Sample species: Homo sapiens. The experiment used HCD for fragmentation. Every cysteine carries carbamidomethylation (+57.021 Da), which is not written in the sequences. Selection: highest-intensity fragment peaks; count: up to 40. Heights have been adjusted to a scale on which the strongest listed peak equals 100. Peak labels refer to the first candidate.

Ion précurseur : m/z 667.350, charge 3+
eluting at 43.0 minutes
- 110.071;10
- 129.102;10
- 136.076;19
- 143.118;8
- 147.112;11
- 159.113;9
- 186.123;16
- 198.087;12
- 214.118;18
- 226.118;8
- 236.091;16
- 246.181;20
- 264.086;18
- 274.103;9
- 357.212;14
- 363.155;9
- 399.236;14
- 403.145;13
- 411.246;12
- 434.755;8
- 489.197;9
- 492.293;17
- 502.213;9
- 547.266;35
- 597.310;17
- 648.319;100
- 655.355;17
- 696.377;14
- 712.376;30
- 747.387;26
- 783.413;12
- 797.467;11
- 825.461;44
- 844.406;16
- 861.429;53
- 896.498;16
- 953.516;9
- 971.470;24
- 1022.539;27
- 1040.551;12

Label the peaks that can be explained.
110.07 = immonium H, 129.10 = y1-H2O, 136.08 = immonium Y, 143.12 = a2, 147.11 = y1, 186.12 = internal VN-CO, 214.12 = internal VN, 246.18 = y2, 274.10 = internal TGD, 357.21 = y3-H2O, 403.15 = internal TGDE, 492.29 = b5, 547.27 = y5, 648.32 = y6, 655.36 = b6, 712.38 = b7, 747.39 = y7, 797.47 = a8, 825.46 = b8, 844.41 = y8-NH3, 861.43 = y8, 896.50 = b9, 953.52 = b10, 1022.54 = b11-H2O, 1040.55 = b11

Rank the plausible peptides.
GLAHLYGIAGSVNVTGDEVK
Confidence in the match: confident

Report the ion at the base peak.
Assignment for m/z 648.319: y6, i.e. the last 6 residues (TGDEVK), charge 1+.

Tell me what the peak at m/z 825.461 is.
That's b8 at m/z 825.461, in other words the first 8 residues (GLAHLYGI), charge 1+.

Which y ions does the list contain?
y1, y2, y5, y6, y7 and y8.

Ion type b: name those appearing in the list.
b5, b6, b7, b8, b9, b10 and b11.